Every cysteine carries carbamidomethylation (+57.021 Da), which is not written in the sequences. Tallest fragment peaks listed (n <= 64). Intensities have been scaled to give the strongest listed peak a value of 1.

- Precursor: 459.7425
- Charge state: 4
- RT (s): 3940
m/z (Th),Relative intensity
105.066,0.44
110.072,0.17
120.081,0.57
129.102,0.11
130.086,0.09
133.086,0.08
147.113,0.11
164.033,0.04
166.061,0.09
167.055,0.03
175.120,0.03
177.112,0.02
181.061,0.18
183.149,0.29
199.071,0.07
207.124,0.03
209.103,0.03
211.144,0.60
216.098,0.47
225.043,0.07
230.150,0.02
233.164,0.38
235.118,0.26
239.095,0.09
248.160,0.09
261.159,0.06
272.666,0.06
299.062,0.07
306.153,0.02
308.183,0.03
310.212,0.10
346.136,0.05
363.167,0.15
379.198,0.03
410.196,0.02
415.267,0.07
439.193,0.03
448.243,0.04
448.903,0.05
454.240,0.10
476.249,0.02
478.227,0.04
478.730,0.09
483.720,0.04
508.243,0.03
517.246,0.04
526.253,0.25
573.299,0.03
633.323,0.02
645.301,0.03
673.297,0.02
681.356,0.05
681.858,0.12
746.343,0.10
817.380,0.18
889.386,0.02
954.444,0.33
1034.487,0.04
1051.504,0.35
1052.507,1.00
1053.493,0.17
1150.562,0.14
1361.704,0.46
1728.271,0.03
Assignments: 110.07 imm(H); 120.08 imm(F); 129.10 y1-H2O; 130.09 y1-NH3; 147.11 y1; 199.07 b2-NH3; 216.10 b2; 230.15 y2-H2O; 248.16 y2; 306.15 int(PHA); 310.21 int(PLV); 346.14 b3-NH3; 363.17 b3; 379.20 y3; 439.19 int(ATHE); 454.24 y12+++; 476.25 b4; 508.24 y4; 517.25 y9-H2O++; 526.25 y9++; 573.30 b5; 645.30 y5; 746.34 y6; 817.38 y7; 954.44 y8; 1051.50 y9; 1150.56 y10
Sequences that fit:
* SQFLPLVPHATHEMTK, probability 99%
PTMs: none
Monoisotopic mass: 1834.9400 Da
Mass error: +0.5 ppm
Explained intensity: 42%
Bonds covered: 14 of 15
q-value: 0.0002

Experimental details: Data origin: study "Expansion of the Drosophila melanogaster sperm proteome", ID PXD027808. The sample under study is from Drosophila melanogaster. Cleaved with trypsin. Tandem mass spectra were obtained on Q Exactive.